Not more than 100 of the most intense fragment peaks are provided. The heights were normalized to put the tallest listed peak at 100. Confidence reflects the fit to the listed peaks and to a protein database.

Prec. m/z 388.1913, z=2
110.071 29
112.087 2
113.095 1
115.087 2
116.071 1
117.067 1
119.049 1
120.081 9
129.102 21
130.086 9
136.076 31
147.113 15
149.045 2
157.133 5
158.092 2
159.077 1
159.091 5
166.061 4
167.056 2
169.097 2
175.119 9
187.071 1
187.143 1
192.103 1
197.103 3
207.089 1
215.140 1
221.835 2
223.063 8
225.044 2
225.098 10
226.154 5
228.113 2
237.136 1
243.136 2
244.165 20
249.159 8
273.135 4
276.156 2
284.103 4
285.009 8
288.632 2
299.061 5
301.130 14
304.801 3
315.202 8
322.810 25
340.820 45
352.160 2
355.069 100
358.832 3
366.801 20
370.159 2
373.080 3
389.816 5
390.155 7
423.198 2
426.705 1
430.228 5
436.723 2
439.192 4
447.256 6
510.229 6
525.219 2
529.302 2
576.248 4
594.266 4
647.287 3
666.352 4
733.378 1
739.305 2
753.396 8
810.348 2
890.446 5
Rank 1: KAC(cam)GDPK
Confidence: strong
Mods: carbamidomethylation on C3
Chemical formula: C31H54N10O11S
Theoretical neutral mass: 774.3694 Da
Mass error: -1.8 ppm
Intensity explained: 14%
Bonds covered: 4 of 6
Protein match: Nck-associated protein 1 (NCKAP1, Q9Y2A7)
Protein positions: 36-42
Measured neutral mass: 774.368 Da
Fragment matches:
- 129.102: y1-H2O
- 130.086: y1-NH3
- 147.113: y1
- 226.154: y2-H2O
- 244.165: y2
- 576.248: y5
- 647.287: y6

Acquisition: The enzyme used for digestion was trypsin. Recorded on Orbitrap Fusion. The peak lists were processed by MaxQuant, which moves fragments of known charge to their 1+ m/z.